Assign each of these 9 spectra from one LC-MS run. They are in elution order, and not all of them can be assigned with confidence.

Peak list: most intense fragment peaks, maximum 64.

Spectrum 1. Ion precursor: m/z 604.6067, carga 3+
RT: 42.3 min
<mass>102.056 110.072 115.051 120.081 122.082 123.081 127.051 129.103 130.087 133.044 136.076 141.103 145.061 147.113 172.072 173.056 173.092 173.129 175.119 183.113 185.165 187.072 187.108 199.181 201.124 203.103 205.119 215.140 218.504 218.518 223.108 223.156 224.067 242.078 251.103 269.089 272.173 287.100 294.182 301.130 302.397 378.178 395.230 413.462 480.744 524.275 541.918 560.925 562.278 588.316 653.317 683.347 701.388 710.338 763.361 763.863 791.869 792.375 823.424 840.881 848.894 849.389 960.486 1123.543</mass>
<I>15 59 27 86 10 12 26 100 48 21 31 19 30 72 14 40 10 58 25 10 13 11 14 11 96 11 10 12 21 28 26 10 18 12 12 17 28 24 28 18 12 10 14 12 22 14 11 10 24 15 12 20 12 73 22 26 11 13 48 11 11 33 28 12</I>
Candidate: N[+0.9840]GNC[+57.0215]K[+114.0429]YHLGEETFK
Confidence: 75%
Could also be: NGN[+0.9840]C[+57.0215]K[+114.0429]YHLGEETFK (confidence 15%)
Peaks accounted for for the first candidate:
mz,ion
147.113,y1
294.182,y2
395.230,y3
524.275,y4
653.317,y5
710.338,y6
823.424,y7
960.486,y8
480.744,y8++
1123.543,y9
562.278,y9++
683.347,y10++
763.361,y11++
848.894,y13++
173.056,b2
287.100,b3
129.103,y1-H2O
130.087,y1-NH3
269.089,b3-H2O
145.061,a2
172.072,internal GN
187.072,internal GE
301.130,internal YH
102.056,immonium E
110.072,immonium H
120.081,immonium F
133.044,immonium C(cam)
136.076,immonium Y
763.863,y11++ 13C

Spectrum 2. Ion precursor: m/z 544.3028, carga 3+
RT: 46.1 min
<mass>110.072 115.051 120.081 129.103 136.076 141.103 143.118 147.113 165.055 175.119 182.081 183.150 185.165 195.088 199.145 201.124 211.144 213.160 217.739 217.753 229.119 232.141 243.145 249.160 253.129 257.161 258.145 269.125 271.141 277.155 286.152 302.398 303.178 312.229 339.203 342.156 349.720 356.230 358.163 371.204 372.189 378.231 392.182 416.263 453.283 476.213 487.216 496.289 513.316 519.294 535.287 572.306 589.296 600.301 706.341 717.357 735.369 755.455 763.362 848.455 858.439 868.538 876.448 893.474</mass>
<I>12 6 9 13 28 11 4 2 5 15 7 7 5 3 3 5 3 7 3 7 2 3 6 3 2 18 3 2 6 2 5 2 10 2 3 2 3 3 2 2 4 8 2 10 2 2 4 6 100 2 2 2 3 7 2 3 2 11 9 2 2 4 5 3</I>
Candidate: K[+114.0429]EDLYLK[+114.0429]PIQR
Confidence: 80%
Could also be: none
Peaks accounted for:
mz,ion
175.119,y1
303.178,y2
416.263,y3
513.316,y4
257.161,y4++
755.455,y5
378.231,y5++
868.538,y6
372.189,b2
487.216,b3
600.301,b4
763.362,b5
876.448,b6
286.152,y2-NH3
496.289,y4-NH3
858.439,b6-H2O
572.306,a4
735.369,a5
848.455,a6
183.150,internal PI-CO
201.124,internal DL-CO
211.144,internal PI
229.119,internal DL
249.160,internal LY-CO
277.155,internal LY
339.203,internal PIQ
356.230,internal LK[+114.0429]
358.163,internal EDL
392.182,internal DLY
453.283,internal LK[+114.0429]P
519.294,internal YLK[+114.0429]
136.076,immonium Y

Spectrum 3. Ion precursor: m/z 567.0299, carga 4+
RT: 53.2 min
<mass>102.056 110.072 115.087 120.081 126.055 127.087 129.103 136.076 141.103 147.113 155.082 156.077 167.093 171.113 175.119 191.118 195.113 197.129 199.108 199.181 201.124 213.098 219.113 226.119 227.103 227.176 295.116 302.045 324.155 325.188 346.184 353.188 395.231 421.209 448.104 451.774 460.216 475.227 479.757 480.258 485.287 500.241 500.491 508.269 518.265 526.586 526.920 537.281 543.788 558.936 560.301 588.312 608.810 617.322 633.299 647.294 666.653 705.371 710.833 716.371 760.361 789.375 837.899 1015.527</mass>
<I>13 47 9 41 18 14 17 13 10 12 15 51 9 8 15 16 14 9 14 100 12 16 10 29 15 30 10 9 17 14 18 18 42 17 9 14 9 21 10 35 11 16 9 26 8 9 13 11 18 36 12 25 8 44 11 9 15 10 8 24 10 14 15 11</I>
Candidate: LGPPPEPPGGLC[+57.0215]HGH[+57.0215]PQPQVH
Confidence: 20%
Could also be: LGPPPEPPGGLC[+57.0215]H[+57.0215]GHPQPQVH (confidence 15%)
Too few site-determining ions to place the modification firmly.
Peaks accounted for for the first candidate:
mz,ion
156.077,y1
480.258,y4
705.371,y6
353.188,y6++
475.227,y12+++
789.375,y14++
526.586,y14+++
837.899,y15++
558.936,y15+++
666.653,y18+++
500.241,y18++++
171.113,b2
324.155,internal PPE
325.188,internal PQV
421.209,internal PPPE
518.265,internal PPPEP
102.056,immonium E
110.072,immonium H
500.491,y18++++ 13C
526.920,y14+++ 13C

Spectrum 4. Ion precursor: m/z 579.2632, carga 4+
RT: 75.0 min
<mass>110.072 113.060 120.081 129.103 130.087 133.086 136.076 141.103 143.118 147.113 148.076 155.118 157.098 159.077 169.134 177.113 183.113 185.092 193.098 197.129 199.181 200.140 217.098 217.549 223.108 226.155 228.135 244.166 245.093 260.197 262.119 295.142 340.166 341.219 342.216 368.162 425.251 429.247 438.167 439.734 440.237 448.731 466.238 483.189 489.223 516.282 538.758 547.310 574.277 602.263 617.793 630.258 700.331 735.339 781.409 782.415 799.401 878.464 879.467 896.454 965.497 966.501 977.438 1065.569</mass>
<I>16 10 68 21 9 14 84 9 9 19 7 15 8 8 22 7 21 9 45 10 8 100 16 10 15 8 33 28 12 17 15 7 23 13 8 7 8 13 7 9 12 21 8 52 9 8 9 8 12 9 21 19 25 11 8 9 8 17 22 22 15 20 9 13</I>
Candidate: [+57.0215]-YFDFLSSYSAVNQGHC[+57.0215]HPK
Confidence: 75%
Could also be: none
Peaks accounted for:
mz,ion
147.113,y1
244.166,y2
735.339,y6
977.438,y8
489.223,y8++
538.758,y9++
574.277,y10++
617.793,y11++
368.162,b2
483.189,b3
630.258,b4
129.103,y1-H2O
130.087,y1-NH3
226.155,y2-H2O
193.098,a1
340.166,a2
602.263,a4
110.072,immonium H
120.081,immonium F
136.076,immonium Y

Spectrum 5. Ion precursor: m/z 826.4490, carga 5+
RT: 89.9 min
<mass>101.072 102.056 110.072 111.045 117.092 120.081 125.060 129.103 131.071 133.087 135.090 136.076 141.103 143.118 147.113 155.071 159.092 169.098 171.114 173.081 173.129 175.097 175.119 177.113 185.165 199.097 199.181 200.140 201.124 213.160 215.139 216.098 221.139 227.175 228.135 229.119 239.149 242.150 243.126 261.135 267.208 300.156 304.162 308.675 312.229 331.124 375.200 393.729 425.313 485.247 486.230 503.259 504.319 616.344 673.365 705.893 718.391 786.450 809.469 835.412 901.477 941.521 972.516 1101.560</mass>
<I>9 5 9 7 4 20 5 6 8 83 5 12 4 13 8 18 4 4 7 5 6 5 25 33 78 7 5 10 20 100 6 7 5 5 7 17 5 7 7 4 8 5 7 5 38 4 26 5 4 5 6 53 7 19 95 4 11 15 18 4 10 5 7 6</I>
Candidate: VLVLSQDYGK[+114.0429]HLLGVEDLLQK[+114.0429]HTLVEADIGIQAER
Confidence: 35%
Could also be: none
Peaks accounted for:
mz,ion
175.119,y1
304.162,y2
375.200,y3
503.259,y4
616.344,y5
308.675,y5++
673.365,y6
786.450,y7
393.729,y7++
901.477,y8
972.516,y9
1101.560,y10
213.160,b2
312.229,b3
425.313,b4
485.247,y4-H2O
486.230,y4-NH3
243.126,y4-H2O++
185.165,a2
143.118,internal LG-CO
171.114,internal LG
173.129,internal LS-CO
199.181,internal LL-CO
201.124,internal LS
215.139,internal TL
216.098,internal SQ
227.175,internal LL
229.119,internal VE
242.150,internal LQ
300.156,internal VEA
331.124,internal SQD
101.072,immonium Q
102.056,immonium E
110.072,immonium H
136.076,immonium Y

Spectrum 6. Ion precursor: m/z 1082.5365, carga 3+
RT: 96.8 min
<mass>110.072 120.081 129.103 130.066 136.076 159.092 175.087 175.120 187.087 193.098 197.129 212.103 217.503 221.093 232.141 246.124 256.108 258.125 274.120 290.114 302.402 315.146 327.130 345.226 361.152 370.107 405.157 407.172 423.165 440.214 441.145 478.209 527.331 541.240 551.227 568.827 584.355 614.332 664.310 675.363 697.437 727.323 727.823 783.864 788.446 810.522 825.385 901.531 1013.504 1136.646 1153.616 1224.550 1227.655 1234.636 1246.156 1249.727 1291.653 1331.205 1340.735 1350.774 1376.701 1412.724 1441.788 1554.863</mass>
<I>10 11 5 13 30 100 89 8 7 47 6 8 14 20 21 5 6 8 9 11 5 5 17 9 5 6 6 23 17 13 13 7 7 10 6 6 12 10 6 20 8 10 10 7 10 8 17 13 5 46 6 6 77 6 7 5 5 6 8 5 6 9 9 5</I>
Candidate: GYW[+15.9949]AGLDASAQTTSHELTIPNDLIGC[+57.0215]IIGR
Confidence: 75%
Could also be: none
Peaks accounted for:
mz,ion
175.120,y1
232.141,y2
345.226,y3
675.363,y6
788.446,y7
901.531,y8
1227.655,y11
614.332,y11++
1340.735,y12
1441.788,y13
1554.863,y14
1291.653,y24++
1376.701,y26++
221.093,b2
423.165,b3
551.227,b5
664.310,b6
405.157,b3-H2O
193.098,a2
212.103,internal PN
246.124,internal W[+15.9949]A-CO
274.120,internal W[+15.9949]A
327.130,internal PND
440.214,internal IPND
110.072,immonium H
136.076,immonium Y
159.092,immonium W

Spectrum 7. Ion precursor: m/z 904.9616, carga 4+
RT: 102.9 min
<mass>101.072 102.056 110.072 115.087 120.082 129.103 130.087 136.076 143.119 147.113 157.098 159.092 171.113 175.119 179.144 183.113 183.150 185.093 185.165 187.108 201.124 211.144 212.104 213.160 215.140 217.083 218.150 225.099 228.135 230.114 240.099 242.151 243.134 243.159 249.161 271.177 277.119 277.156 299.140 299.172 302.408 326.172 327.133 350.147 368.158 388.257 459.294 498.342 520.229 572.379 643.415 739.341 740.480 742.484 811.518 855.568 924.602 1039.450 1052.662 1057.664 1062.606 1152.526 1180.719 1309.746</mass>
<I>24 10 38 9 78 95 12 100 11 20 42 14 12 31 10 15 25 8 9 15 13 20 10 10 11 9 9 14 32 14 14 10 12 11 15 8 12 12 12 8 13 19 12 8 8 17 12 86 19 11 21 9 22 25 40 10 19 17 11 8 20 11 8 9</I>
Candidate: MKPHDIFEANDLFENGNMTQVQTTLVALAGLAK
Confidence: 90%
Could also be: none
Peaks accounted for:
mz,ion
147.113,y1
218.150,y2
388.257,y4
459.294,y5
572.379,y6
643.415,y7
742.484,y8
855.568,y9
1057.664,y11
129.103,y1-H2O
130.087,y1-NH3
201.124,y2-NH3
242.151,internal LAG
350.147,internal PHD
739.341,internal PHDIFE
101.072,immonium Q
102.056,immonium E
110.072,immonium H
120.082,immonium F

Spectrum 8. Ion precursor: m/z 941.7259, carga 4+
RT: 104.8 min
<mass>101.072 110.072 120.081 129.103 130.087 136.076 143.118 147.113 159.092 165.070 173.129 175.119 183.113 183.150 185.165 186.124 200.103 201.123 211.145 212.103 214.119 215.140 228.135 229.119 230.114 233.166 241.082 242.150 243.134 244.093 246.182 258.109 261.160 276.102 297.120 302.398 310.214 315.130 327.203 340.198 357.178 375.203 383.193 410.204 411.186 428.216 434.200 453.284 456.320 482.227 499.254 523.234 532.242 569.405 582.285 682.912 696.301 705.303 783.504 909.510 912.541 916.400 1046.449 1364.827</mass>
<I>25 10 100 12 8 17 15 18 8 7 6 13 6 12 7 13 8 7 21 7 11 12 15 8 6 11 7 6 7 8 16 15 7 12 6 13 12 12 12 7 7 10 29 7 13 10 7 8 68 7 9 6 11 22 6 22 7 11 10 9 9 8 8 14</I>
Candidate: QEGIATSDNFM[+15.9949]QAFLNVLDQC[+57.0215]PK[+114.0429]LEVDIPLVK isolated at M+1
Confidence: 85%
Could also be: none
Peaks accounted for:
mz,ion
147.113,y1
246.182,y2
456.320,y4
569.405,y5
783.504,y7
912.541,y8
1364.827,y11
682.912,y11++
258.109,b2
315.130,b3
428.216,b4
499.254,b5
916.400,b9
129.103,y1-H2O
130.087,y1-NH3
241.082,b2-NH3
297.120,b3-H2O
410.204,b4-H2O
411.186,b4-NH3
482.227,b5-NH3
582.285,b6-H2O
1046.449,b10-NH3
101.072,a1
230.114,a2
183.150,internal IP-CO
186.124,internal NV-CO
200.103,internal QA
201.123,internal LD-CO
211.145,internal IP
214.119,internal NV
215.140,internal LE-CO
228.135,internal LN
229.119,internal LD
233.166,internal FL-CO
242.150,internal GIA
243.134,internal LE
244.093,internal DQ
261.160,internal FL
276.102,internal M[+15.9949]Q
310.214,internal PLV
327.203,internal LNV
340.198,internal PK[+114.0429]
357.178,internal LDQ
375.203,internal FLN
453.284,internal PK[+114.0429]L
120.081,immonium F

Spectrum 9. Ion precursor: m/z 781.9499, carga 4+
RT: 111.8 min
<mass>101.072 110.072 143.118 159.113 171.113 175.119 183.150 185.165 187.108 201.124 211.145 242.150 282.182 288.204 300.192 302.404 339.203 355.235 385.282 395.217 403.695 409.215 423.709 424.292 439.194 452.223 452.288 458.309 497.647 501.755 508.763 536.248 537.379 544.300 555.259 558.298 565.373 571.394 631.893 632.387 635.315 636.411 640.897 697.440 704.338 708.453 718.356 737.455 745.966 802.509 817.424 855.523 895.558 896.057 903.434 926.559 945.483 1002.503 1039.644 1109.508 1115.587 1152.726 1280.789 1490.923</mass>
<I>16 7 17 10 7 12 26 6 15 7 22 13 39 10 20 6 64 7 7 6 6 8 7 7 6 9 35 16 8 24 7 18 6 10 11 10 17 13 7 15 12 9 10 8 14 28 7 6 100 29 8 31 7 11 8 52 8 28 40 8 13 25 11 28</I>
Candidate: VPH[+15.9949]SVDC[+57.0215]LQGILSVIPLQLLAFHLAVLR
Confidence: 30%
Could also be: VP[+15.9949]HSVDC[+57.0215]LQGILSVIPLQLLAFHLAVLR (confidence 20%)
Too few site-determining ions to place the modification firmly.
Peaks accounted for for the first candidate:
mz,ion
175.119,y1
288.204,y2
458.309,y4
571.394,y5
708.453,y6
855.523,y7
926.559,y8
1039.644,y9
1152.726,y10
1280.789,y11
640.897,y11++
697.440,y12++
1490.923,y13
745.966,y13++
497.647,y13+++
802.509,y14++
895.558,y16++
1109.508,b10
555.259,b10++
632.387,y11-NH3++
737.455,y13-NH3++
143.118,internal GI-CO
159.113,internal SV-CO
171.113,internal GI
183.150,internal IP-CO
187.108,internal SV
201.124,internal LS
211.145,internal IP
242.150,internal LQ
282.182,internal LSV-H2O
300.192,internal LSV
339.203,internal PLQ
355.235,internal LQL
452.288,internal IPLQ
565.373,internal PLQLL
636.411,internal PLQLLA
101.072,immonium Q
110.072,immonium H
896.057,y16++ 13C

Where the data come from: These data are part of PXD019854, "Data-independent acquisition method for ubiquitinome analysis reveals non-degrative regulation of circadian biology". Derived from Homo sapiens. The sample: strain: U2OS; material: cells; treatment: MG132 (proteasome inhibitor); dose: 10 µM; time: 4 h; medium: DMEM with 10% fetal bovine serum; extract: diGly (K-ε-GG) antibody enrichment; fraction: pool P1. Digested with trypsin. Fragment spectra were generated by HCD and measured on Q Exactive.